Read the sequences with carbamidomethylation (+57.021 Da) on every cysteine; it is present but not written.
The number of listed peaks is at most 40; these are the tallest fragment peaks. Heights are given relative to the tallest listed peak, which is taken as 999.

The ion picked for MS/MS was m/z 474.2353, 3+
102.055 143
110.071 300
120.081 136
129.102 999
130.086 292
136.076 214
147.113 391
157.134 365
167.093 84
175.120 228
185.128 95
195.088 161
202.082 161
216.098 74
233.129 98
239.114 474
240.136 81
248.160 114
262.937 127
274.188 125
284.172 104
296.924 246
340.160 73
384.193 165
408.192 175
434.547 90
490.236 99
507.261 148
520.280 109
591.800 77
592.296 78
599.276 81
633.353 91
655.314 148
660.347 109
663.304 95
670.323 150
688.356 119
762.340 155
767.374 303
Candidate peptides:
- THTGEKPYVCTK, 99%
PTMs: only the fixed ones; Monoisotopic mass: 1419.6816 Da; Cleavages seen: 8 of 11; Organism: Mus musculus; Observed mass: 1419.684 Da; Order taken from the database: T1-H2, G4-K6
Peaks accounted for: 147.113 is y1, 248.160 is y2, 408.192 is y3, 507.261 is y4, 670.323 is y5, 767.374 is y6, 384.193 is y6++, 591.800 is y10++, 239.114 is b2, 340.160 is b3, 129.102 is y1-H2O, 130.086 is y1-NH3, 490.236 is y4-NH3, 102.055 is Imm-E, 110.071 is Imm-H, 136.076 is Imm-Y, 592.296 is y10++ M+1

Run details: Organism of origin: Mus musculus. Sample conditions: strain: Pkd1 flox/flox; Pax8rtTA; TetOCre; material: primary kidney cell culture; extract: anti-Anks3 immunoprecipitate, 75 kDa gel band. Protein cleavage by trypsin. MS/MS acquired on Q Exactive Plus.